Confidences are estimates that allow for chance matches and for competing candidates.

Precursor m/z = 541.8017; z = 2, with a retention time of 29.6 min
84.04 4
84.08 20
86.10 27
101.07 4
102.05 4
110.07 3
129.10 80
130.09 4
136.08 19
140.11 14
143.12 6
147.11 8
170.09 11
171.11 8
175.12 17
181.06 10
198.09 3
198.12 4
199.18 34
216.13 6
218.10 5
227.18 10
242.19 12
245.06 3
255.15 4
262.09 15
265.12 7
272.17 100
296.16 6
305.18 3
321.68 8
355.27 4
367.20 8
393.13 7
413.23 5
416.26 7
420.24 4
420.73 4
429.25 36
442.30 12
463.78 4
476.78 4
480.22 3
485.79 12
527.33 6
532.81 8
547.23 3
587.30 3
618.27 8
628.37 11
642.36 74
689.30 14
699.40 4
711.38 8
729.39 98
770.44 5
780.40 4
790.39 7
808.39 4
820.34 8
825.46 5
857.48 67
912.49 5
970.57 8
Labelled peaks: 175.12 y1 +R, 527.33 y4 +PK[Propionyl]A, 825.46 y7 +PSN, 413.23 y7(2+), 912.49 y8 +S, 171.11 b2 +AV, 711.38 y6-NH3, 143.12 a2
Assignment: AVSPSNPK[Propionyl]AR
P(correct): 0.40
Alternatives: something else 0.60

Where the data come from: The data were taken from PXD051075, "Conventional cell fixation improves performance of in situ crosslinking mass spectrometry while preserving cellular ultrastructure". The study covers Escherichia coli and Homo sapiens. The study tests whether pre-fixing cells with 4% formaldehyde, optionally followed by Triton X-100 permeabilization, preserves cell structure and improves in situ protein labeling and crosslinking for crosslinking mass spectrometry. These runs are monovalent NHS-ester labeling experiments in A549 lung carcinoma cells, comparing live cells with formaldehyde-fixed and fixed plus permeabilized cells, to measure the percent of the proteome labeled. The proteins underwent trypsin digestion. Spectra from Orbitrap Eclipse, fragmentation method HCD.